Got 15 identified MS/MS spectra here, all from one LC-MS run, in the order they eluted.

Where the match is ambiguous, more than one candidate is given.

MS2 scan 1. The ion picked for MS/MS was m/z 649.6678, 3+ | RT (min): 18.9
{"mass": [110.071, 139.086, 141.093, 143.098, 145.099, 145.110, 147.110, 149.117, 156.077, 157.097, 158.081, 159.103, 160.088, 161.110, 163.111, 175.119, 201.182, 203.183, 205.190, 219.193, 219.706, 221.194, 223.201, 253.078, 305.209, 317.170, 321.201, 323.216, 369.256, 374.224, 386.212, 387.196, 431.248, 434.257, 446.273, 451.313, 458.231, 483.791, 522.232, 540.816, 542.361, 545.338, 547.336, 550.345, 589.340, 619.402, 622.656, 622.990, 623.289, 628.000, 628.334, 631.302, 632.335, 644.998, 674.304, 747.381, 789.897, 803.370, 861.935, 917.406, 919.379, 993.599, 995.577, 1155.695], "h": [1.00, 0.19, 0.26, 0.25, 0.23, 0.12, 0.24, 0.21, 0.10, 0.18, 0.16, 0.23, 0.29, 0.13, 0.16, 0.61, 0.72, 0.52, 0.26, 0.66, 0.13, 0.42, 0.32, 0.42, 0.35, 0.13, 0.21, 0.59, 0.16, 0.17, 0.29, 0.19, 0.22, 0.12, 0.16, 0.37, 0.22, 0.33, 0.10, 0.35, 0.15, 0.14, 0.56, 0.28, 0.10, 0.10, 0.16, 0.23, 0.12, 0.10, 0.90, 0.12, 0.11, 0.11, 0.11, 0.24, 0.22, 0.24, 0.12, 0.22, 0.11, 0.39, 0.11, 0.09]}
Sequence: (+304.21)-K(+304.21)NDNPM(+15.99)TSMER, fairly confident, 90%
Assignments: {"175.119": "y1", "305.209": "intact tag", "369.256": "b1²⁺", "483.791": "b3²⁺", "522.232": "y4", "540.816": "b4²⁺", "589.340": "b5²⁺", "623.289": "y5", "628.334": "parent-CH4SO³⁺", "803.370": "y7-CH4SO", "917.406": "y8-CH4SO"}

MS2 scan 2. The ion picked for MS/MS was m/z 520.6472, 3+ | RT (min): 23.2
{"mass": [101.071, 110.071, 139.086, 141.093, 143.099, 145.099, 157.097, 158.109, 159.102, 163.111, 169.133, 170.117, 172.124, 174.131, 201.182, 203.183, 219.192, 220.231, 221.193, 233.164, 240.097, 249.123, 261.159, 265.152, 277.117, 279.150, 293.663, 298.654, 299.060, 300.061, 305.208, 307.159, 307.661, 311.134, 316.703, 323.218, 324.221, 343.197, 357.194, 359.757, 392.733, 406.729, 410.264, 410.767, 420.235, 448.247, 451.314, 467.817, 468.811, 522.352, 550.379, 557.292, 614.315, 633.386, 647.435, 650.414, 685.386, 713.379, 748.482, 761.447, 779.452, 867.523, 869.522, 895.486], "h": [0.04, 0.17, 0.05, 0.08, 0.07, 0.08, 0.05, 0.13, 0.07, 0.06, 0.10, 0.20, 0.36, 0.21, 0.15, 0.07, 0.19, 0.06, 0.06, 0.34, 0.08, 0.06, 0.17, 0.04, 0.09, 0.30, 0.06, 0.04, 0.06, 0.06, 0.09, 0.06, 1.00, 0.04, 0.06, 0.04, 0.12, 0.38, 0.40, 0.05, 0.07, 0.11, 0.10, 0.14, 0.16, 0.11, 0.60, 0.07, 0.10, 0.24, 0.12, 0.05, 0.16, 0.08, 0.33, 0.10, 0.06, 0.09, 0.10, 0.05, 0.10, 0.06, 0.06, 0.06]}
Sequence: (+304.21)-DHGVVTPVK(+304.21), confident, 99%
Assignments: {"110.071": "H immonium", "157.097": "internal GV", "279.150": "b2²⁺", "298.654": "b3-H2O²⁺", "305.208": "intact tag", "307.661": "b3²⁺", "324.221": "y3²⁺", "357.194": "b4²⁺", "406.729": "b5²⁺", "420.235": "b1", "448.247": "b6-H2O²⁺", "451.314": "y1", "550.379": "y2", "557.292": "b2", "614.315": "b3", "647.435": "y3", "685.386": "a4", "713.379": "b4", "748.482": "y4", "895.486": "b6-H2O"}

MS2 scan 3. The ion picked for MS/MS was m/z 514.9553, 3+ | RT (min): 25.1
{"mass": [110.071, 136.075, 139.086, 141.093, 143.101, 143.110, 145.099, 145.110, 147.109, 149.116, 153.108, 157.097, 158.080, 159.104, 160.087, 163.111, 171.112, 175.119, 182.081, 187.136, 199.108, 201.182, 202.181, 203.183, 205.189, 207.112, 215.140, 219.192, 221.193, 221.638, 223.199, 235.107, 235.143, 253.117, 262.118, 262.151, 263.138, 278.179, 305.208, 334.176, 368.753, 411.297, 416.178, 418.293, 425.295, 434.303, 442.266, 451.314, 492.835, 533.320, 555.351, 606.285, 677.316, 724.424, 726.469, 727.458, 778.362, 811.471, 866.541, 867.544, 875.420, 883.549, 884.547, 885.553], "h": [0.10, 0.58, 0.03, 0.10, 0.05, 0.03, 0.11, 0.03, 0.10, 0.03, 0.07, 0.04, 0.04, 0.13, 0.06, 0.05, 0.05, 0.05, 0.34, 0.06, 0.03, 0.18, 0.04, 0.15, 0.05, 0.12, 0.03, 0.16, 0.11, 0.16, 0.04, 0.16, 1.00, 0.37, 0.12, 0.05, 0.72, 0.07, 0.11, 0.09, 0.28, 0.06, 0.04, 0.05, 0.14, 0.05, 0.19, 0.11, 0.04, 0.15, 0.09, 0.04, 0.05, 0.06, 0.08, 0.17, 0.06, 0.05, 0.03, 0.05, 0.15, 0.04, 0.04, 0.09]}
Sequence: (+304.21)-HLIPTASAGESR, fairly confident, 90%
Assignments: {"110.071": "H immonium", "175.119": "y1", "221.638": "b1²⁺", "262.151": "y2", "278.179": "b2²⁺", "305.208": "intact tag", "442.266": "b1", "555.351": "b2", "606.285": "y6", "677.316": "y7", "778.362": "y8", "866.541": "b5", "875.420": "y9"}

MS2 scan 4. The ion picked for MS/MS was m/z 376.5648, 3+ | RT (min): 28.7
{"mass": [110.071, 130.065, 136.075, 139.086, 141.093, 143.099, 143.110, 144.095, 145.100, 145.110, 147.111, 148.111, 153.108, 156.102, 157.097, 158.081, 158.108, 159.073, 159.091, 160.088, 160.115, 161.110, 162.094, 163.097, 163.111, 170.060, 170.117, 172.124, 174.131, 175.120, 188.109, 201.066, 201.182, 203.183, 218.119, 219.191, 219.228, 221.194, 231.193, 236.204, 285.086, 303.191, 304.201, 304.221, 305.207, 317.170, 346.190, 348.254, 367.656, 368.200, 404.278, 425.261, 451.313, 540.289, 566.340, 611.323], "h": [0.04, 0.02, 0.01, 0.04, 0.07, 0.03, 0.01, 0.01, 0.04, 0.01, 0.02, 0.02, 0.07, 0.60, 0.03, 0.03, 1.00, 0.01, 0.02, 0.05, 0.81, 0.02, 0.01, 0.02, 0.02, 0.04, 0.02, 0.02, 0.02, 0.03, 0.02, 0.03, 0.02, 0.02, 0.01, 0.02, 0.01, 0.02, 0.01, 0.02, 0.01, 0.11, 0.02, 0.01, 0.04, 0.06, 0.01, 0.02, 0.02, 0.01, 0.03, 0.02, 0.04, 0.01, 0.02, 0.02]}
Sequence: (+304.21)-VLADHIR, fairly confident, 90%
Assignments: {"110.071": "H immonium", "175.120": "y1", "404.278": "b1", "425.261": "y3", "540.289": "y4", "611.323": "y5"}

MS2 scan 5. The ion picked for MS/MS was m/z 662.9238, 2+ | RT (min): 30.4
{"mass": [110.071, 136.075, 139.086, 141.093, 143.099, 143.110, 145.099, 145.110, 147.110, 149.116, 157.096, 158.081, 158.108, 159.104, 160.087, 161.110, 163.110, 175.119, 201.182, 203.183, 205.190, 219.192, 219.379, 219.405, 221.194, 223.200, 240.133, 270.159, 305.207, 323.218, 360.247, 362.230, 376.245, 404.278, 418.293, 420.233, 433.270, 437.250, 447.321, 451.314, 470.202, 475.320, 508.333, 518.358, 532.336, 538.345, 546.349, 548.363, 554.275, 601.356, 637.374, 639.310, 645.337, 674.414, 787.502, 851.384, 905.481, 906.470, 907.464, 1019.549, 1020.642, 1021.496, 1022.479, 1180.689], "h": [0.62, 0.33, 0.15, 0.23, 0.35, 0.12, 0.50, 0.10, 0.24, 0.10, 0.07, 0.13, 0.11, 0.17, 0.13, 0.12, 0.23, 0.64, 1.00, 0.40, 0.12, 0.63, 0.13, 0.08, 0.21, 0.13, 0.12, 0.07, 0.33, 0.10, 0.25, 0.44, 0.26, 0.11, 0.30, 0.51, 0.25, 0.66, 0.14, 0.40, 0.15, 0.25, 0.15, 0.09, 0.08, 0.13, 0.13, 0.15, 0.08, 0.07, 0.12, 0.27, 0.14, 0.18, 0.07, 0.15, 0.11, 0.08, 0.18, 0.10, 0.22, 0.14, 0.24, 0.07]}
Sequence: (+304.21)-AGIQLSK(+304.21), fairly confident, 90%
Assignments: {"376.245": "b1", "433.270": "b2", "451.314": "y1", "518.358": "a3", "538.345": "y2", "546.349": "b3", "674.414": "b4", "787.502": "b5"}

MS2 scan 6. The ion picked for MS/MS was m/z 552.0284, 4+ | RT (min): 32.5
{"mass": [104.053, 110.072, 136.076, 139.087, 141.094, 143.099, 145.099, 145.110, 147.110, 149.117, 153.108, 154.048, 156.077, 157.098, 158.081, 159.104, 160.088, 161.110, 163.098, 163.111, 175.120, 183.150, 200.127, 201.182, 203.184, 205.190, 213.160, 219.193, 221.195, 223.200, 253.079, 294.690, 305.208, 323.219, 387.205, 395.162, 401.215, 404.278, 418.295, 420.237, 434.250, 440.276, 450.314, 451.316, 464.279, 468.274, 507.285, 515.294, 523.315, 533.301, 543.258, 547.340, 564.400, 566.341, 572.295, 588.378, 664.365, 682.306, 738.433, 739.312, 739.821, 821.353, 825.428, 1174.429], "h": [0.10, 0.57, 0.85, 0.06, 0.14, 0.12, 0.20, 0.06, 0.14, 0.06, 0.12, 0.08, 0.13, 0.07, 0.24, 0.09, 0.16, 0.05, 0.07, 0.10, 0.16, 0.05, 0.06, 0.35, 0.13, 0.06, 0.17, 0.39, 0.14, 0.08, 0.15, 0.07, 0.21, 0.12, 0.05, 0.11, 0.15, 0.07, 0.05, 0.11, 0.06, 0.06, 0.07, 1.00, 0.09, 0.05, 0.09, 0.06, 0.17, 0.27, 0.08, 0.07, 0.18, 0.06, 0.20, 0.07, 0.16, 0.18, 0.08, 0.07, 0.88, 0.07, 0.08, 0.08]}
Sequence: (+304.21)-YGDRDSSYDDYLK(+304.21), confident, 99%
Assignments: {"136.076": "Y immonium", "440.276": "a1", "451.316": "y1", "468.274": "b1", "507.285": "b2-H2O", "543.258": "b7²⁺", "564.400": "y2", "682.306": "b9²⁺", "739.821": "b10²⁺", "821.353": "b11²⁺"}

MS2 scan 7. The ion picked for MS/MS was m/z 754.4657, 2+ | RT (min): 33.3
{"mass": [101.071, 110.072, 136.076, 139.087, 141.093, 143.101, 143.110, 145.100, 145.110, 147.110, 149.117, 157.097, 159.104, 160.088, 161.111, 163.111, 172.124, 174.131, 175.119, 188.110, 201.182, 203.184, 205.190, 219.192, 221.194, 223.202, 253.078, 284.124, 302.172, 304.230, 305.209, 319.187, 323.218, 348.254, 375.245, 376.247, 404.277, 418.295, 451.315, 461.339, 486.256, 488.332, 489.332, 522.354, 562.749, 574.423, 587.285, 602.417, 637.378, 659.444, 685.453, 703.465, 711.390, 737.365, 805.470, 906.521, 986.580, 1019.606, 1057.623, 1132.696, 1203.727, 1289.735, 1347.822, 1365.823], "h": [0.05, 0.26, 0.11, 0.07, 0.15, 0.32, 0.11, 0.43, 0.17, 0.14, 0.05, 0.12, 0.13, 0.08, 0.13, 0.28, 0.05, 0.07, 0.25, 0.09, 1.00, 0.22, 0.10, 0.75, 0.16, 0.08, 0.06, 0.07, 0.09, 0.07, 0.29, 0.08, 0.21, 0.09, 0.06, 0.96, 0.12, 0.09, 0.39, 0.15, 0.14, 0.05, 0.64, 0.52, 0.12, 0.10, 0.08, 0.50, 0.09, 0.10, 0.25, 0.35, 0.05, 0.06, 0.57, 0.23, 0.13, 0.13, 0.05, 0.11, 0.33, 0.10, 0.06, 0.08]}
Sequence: (+304.21)-ALLTPADAK(+304.21), confident, 99%
Assignments: {"284.124": "internal PAD", "305.209": "intact tag", "348.254": "a1", "376.247": "b1", "451.315": "y1", "461.339": "a2", "489.332": "b2", "522.354": "y2", "574.423": "a3", "602.417": "b3", "637.378": "y3", "685.453": "b4-H2O", "703.465": "b4", "805.470": "y5", "906.521": "y6", "986.580": "b7", "1019.606": "y7", "1057.623": "b8", "1132.696": "y8"}

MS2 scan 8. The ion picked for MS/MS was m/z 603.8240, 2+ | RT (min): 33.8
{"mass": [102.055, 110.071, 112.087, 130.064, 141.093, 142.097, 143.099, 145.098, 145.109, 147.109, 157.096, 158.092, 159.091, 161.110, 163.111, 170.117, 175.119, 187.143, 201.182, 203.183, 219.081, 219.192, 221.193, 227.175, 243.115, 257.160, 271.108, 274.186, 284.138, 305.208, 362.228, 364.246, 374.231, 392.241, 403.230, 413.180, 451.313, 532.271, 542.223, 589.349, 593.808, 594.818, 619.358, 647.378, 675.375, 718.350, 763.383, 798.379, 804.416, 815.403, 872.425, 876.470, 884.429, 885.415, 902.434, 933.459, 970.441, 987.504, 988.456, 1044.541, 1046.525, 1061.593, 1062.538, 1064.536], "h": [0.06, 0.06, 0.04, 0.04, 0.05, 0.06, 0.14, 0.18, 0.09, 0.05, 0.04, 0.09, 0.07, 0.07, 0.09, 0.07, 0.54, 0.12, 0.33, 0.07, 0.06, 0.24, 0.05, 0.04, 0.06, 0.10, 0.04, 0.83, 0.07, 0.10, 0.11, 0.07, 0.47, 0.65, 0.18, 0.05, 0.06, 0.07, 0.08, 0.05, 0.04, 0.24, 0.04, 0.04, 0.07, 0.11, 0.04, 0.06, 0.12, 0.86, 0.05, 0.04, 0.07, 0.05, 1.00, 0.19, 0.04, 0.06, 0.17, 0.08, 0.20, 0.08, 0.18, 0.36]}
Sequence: (+304.21)-SPWEEVR, confident, 99%
Assignments: {"102.055": "E immonium", "112.087": "R-NH3 immonium", "158.092": "y1-NH3", "159.091": "W immonium", "175.119": "y1", "257.160": "y2-NH3", "274.186": "y2", "284.138": "internal PW", "364.246": "a1", "392.241": "b1", "403.230": "y3", "413.180": "internal PWE", "532.271": "y4", "542.223": "internal PWEE", "594.818": "parent-H2O²⁺", "647.378": "a3", "675.375": "b3", "718.350": "y5", "798.379": "y6-NH3", "804.416": "b4", "815.403": "y6", "933.459": "b5"}

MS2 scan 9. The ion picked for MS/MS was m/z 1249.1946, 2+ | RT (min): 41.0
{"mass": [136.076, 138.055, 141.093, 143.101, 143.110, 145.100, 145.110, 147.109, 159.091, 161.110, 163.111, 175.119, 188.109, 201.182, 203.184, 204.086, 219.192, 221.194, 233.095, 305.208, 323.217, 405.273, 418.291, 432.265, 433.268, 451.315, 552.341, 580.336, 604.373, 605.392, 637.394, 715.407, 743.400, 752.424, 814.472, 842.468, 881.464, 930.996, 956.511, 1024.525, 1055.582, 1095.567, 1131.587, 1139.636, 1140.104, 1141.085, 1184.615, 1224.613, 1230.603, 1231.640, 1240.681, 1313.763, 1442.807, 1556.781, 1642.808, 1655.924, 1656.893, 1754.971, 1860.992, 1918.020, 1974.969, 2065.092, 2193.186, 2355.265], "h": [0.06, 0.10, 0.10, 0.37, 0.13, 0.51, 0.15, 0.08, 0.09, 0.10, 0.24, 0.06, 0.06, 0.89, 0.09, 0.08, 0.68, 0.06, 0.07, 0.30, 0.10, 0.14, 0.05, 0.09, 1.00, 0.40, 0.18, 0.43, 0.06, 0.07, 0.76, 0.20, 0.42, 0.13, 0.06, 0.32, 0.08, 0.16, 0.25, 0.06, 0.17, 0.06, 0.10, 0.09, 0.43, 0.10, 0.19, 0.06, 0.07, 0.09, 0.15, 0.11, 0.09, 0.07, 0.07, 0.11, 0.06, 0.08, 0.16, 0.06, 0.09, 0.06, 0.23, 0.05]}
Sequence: (+304.21)-QFYVNVEK(+304.21)EDWK(+304.21), confident, 99%
Assignments: {"136.076": "Y immonium", "159.091": "W immonium", "405.273": "a1", "433.268": "b1", "451.315": "y1", "552.341": "a2", "580.336": "b2", "637.394": "y2", "715.407": "a3", "743.400": "b3", "752.424": "y3", "814.472": "a4", "842.468": "b4", "881.464": "y4", "930.996": "b10²⁺", "956.511": "b5", "1055.582": "b6", "1184.615": "b7", "1240.681": "parent-NH3²⁺", "1313.763": "y5", "1442.807": "y6", "1655.924": "y8", "1754.971": "y9", "1860.992": "b10", "1918.020": "y10", "2065.092": "y11"}

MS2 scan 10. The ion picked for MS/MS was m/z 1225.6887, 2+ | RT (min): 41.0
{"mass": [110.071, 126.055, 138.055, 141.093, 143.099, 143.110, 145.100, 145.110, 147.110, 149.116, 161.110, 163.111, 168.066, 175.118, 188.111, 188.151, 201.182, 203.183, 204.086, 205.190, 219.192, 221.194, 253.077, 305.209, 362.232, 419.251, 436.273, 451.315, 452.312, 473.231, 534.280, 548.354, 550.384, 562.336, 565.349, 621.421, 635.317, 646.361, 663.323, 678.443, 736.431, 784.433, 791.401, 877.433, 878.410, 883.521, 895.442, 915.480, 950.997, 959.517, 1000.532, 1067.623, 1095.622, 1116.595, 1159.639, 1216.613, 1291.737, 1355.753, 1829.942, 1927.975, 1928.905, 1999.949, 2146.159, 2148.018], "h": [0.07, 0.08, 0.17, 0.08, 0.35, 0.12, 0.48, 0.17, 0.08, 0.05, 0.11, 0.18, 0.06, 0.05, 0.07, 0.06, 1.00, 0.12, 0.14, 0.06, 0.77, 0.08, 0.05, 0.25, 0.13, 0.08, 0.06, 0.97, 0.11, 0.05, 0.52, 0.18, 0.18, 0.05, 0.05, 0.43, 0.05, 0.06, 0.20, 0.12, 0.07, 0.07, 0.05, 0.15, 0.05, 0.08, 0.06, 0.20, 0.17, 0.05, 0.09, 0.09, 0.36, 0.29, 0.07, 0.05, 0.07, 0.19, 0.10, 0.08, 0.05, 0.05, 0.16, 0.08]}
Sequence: (+304.21)-GGDEK(+304.21)PVFEFDAVK(+304.21), confident, 99%
Assignments: {"305.209": "intact tag", "362.232": "b1", "419.251": "b2", "451.315": "y1", "534.280": "b3", "550.384": "y2", "621.421": "y3", "663.323": "b4", "784.433": "b9²⁺", "883.521": "y5", "915.480": "b11²⁺", "950.997": "b12²⁺", "1000.532": "b13²⁺", "1067.623": "a5", "1095.622": "b5", "1159.639": "y7", "1291.737": "b7", "1355.753": "y9", "1829.942": "b11"}

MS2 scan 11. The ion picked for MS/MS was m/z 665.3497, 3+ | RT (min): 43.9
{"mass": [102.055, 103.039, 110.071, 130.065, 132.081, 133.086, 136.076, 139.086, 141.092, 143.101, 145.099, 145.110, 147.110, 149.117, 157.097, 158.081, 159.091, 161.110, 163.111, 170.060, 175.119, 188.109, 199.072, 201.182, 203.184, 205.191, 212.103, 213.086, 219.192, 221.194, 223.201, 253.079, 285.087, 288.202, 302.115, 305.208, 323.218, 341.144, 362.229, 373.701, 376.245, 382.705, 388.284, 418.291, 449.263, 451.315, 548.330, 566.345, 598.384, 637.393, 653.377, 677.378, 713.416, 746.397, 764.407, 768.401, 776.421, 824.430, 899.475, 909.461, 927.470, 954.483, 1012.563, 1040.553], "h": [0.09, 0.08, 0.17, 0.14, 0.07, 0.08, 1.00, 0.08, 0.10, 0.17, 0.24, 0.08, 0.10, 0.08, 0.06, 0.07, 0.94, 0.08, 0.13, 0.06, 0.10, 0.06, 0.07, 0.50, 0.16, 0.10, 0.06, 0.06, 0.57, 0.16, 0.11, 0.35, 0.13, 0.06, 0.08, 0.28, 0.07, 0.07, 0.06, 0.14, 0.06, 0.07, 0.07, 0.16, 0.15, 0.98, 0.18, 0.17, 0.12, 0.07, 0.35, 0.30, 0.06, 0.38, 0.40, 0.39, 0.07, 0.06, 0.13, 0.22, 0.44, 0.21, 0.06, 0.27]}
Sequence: (+304.21)-GSVESYLWDSDK(+304.21), confident, 99%
Assignments: {"102.055": "E immonium", "136.076": "Y immonium", "159.091": "W immonium", "302.115": "internal WD", "362.229": "b1", "449.263": "b2", "451.315": "y1", "548.330": "b3", "566.345": "y2", "653.377": "y3", "677.378": "b4", "746.397": "b5-H2O", "764.407": "b5", "768.401": "y4", "899.475": "a6", "909.461": "b6-H2O", "927.470": "b6", "954.483": "y5", "1012.563": "a7", "1040.553": "b7"}

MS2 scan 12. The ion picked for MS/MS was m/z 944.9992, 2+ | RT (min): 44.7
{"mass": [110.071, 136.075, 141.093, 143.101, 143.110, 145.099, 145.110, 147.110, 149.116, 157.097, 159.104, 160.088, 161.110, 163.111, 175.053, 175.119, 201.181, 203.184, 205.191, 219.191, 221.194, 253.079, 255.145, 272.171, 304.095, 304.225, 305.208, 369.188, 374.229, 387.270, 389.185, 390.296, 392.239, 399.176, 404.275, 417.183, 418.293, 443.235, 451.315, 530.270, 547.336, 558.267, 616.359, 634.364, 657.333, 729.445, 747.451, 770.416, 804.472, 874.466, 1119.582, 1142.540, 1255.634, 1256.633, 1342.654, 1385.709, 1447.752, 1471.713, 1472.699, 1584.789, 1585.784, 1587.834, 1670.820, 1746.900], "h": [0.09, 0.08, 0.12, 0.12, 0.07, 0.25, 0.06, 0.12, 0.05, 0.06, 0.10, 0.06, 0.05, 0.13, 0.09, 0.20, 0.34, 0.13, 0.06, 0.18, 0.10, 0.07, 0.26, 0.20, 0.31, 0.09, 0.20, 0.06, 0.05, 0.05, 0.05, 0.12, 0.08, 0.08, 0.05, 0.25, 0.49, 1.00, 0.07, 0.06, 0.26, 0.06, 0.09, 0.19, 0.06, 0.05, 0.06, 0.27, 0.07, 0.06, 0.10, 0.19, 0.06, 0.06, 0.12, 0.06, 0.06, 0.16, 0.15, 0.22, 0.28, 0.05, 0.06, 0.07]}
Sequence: (+304.21)-LESIGAEDIVDGNPR, confident, 99%
Assignments: {"175.119": "y1", "255.145": "y2-NH3", "272.171": "y2", "369.188": "y3-NH3", "390.296": "a1", "418.293": "b1", "443.235": "y4", "547.336": "b2", "558.267": "y5", "616.359": "b3-H2O", "634.364": "b3", "657.333": "y6", "729.445": "b4-H2O", "747.451": "b4", "770.416": "y7", "804.472": "b5", "1119.582": "b8", "1142.540": "y11", "1255.634": "y12", "1256.633": "y12 isotope", "1342.654": "y13", "1471.713": "y14"}

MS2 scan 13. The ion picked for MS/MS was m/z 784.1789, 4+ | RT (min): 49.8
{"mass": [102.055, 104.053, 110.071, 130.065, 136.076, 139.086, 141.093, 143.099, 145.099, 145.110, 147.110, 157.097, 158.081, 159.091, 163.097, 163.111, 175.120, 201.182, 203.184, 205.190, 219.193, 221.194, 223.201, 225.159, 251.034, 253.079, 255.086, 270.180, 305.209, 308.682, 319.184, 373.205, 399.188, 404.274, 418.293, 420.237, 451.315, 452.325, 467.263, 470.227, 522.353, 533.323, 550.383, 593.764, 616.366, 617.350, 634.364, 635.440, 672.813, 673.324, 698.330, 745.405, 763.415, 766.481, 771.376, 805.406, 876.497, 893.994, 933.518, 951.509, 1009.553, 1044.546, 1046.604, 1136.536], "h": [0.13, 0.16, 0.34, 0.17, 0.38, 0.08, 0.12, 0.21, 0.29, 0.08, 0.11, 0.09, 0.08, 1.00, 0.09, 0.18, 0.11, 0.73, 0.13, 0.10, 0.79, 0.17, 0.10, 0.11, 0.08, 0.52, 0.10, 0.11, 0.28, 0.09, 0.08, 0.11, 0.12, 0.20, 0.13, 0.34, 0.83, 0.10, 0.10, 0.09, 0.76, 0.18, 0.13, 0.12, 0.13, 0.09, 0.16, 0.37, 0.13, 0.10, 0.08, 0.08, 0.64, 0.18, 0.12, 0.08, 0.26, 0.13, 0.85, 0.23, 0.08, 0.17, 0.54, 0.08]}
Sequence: (+304.21)-DLTELGLWDDETK(+304.21)NEMIAK(+304.21), confident, 99%
Assignments: {"102.055": "E immonium", "104.053": "M immonium", "159.091": "W immonium", "420.237": "b1", "451.315": "y1", "522.353": "y2", "533.323": "b2", "616.366": "b3-H2O", "634.364": "b3", "635.440": "y3", "745.405": "b4-H2O", "763.415": "b4", "766.481": "y4", "876.497": "b5", "893.994": "y10²⁺", "933.518": "b6", "951.509": "y11²⁺", "1009.553": "y6", "1044.546": "y12²⁺", "1046.604": "b7"}

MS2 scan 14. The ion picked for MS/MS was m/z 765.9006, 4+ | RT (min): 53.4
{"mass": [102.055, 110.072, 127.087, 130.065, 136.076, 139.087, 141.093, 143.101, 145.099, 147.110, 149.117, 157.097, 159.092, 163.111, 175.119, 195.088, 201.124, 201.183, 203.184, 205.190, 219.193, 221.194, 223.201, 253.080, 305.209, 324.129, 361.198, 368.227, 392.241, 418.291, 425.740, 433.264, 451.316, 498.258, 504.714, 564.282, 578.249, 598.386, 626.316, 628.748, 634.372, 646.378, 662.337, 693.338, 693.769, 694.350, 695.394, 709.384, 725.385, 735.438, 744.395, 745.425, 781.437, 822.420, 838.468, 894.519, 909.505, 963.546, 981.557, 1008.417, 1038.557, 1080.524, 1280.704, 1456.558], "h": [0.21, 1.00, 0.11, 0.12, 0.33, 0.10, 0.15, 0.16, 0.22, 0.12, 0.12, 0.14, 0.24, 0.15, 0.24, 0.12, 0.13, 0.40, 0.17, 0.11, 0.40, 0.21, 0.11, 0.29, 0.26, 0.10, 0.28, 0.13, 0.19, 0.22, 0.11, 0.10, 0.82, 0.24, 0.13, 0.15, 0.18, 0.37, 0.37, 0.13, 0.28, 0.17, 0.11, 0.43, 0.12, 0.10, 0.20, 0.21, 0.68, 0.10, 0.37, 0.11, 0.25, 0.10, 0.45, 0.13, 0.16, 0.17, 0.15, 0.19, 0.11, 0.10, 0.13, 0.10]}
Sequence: (+304.21)-SLEFLSIEGHIYSTVDDDHFK(+304.21), confident, 99%
Assignments: {"102.055": "E immonium", "110.072": "H immonium", "136.076": "Y immonium", "324.129": "internal EGH", "368.227": "y3²⁺", "392.241": "b1", "425.740": "y4²⁺", "451.316": "y1", "598.386": "y2", "634.372": "b3", "709.384": "b10²⁺", "735.438": "y3", "781.437": "b4", "822.420": "y11²⁺", "894.519": "b5", "963.546": "b6-H2O", "981.557": "b6", "1080.524": "y6", "1280.704": "b9"}

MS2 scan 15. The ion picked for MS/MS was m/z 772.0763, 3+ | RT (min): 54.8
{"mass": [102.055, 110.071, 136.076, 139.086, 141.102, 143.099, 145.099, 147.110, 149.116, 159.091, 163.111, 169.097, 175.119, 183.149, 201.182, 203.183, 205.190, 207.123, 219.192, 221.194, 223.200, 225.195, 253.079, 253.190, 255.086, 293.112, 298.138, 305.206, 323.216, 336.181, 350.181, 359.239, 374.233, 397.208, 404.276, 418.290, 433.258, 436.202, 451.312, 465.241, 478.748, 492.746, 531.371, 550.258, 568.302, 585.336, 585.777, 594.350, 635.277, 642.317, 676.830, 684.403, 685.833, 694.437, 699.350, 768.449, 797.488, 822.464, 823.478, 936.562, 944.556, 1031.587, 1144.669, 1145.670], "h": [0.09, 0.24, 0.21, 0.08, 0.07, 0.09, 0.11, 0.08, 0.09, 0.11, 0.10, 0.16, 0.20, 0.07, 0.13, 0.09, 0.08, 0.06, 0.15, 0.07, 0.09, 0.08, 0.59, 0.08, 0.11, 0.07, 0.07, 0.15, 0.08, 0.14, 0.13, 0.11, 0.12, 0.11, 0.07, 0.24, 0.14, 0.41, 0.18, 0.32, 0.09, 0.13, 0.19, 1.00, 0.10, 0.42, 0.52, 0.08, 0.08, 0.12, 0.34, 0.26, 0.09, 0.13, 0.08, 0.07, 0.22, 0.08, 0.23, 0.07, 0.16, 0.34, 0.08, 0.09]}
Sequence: (+304.21)-C(+57.02)PHGDLDALSFIVPEALR, confident, 99%
Assignments: {"102.055": "E immonium", "110.071": "H immonium", "175.119": "y1", "298.138": "internal PEA", "350.181": "b3²⁺", "359.239": "y3", "397.208": "internal VPEA", "436.202": "b5²⁺", "465.241": "b1", "492.746": "b6²⁺", "550.258": "b7²⁺", "568.302": "y5-NH3", "585.336": "y5", "585.777": "b8²⁺", "635.277": "internal PHGDLD", "642.317": "b9²⁺", "676.830": "b10-H2O²⁺", "684.403": "y6", "685.833": "b10²⁺", "699.350": "b3", "797.488": "y7", "944.556": "y8", "1031.587": "y9", "1144.669": "y10", "1145.670": "y10 isotope"}

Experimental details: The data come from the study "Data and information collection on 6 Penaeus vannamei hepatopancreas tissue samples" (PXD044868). In terms of species, the sample is from Penaeus vannamei. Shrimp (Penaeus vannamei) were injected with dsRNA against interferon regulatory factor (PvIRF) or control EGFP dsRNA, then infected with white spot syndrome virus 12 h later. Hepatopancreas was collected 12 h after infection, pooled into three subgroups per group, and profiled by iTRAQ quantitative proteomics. The sample: material: hepatopancreas; treatment: white spot syndrome virus infection; time: 12 h post infection. Digested with trypsin. The measurements were made on Q Exactive HF.